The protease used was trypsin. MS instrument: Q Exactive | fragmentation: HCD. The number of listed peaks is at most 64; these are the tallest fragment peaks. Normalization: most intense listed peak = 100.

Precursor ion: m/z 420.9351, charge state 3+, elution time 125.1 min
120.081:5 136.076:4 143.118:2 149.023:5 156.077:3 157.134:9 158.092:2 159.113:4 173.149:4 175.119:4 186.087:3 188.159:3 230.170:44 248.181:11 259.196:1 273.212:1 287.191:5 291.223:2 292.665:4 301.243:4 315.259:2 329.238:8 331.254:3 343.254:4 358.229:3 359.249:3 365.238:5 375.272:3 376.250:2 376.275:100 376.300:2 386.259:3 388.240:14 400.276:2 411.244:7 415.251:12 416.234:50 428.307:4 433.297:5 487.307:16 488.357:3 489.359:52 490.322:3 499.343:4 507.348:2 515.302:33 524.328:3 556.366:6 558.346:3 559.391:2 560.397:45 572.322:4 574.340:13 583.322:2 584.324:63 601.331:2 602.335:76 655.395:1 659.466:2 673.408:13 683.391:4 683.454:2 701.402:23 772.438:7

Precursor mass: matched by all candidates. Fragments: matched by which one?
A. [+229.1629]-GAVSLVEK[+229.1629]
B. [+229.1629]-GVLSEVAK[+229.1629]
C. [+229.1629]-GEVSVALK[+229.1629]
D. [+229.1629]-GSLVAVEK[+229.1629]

C; [+229.1629]-GEVSVALK[+229.1629]. Totals of matched b and y ions: 3 for A, 4 for B, 10 for C and 3 for D.

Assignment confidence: 99%
Peaks accounted for: 376.275 [y1+], 489.359 [y2+], 560.397 [y3+], 659.466 [y4+], 287.191 [b1+], 416.234 [b2+], 515.302 [b3+], 602.335 [b4+], 701.402 [b5+], 772.438 [b6+], 359.249 [y1-NH3+], 365.238 [y5-NH3++], 584.324 [b4-H2O+], 683.391 [b5-H2O+], 259.196 [a1+], 388.240 [a2+], 487.307 [a3+], 574.340 [a4+], 673.408 [a5+], 230.170 [tag ion]